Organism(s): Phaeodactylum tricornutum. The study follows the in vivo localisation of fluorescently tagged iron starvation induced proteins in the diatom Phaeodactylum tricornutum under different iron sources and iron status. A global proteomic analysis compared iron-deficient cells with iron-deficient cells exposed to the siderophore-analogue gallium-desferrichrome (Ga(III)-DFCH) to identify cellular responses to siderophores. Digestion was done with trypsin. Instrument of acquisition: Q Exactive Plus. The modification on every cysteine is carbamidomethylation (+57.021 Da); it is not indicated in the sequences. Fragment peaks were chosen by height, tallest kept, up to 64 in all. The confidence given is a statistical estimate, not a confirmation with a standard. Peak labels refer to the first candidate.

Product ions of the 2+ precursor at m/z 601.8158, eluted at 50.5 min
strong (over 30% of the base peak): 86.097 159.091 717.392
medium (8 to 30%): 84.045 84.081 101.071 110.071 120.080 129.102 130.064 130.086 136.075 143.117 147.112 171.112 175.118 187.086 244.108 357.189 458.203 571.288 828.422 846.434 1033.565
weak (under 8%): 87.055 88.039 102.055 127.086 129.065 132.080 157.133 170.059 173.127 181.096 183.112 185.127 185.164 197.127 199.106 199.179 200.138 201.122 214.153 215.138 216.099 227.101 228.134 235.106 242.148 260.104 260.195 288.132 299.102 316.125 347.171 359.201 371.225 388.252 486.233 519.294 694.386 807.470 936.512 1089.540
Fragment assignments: 147.112 is y1; 260.195 is y2; 388.252 is y3; 519.294 is y4; 717.392 is y6; 359.201 is y6²⁺; 846.434 is y7; 1089.540 is y9; 171.112 is b2; 357.189 is b3; 486.233 is b4; 129.102 is y1-H2O; 130.086 is y1-NH3; 371.225 is y3-NH3; 828.422 is y7-H2O; 143.117 is a2; 181.096 is internal PT-H2O; 199.106 is internal PT; 214.153 is internal QI-CO; 227.101 is internal EP; 242.148 is internal QI; 244.108 is internal GW; 260.104 is internal MQ; 288.132 is internal WE-CO; 316.125 is internal WE; 458.203 is internal PTMQ; 571.288 is internal PTMQI; 84.045 is E-H2O immonium; 84.081 is K-NH3 immonium; 86.097 is L/I immonium; 101.071 is Q immonium; 102.055 is E immonium; 159.091 is W immonium
Possible peptides:
  LGWEPTMQIK (0.99)
Precursor error: +0.4 ppm; Share of listed intensity explained: 70%; Bonds covered: 8 of 9; Neutral mass: 1201.617 Da; Residues the ladder does not order: P5-T6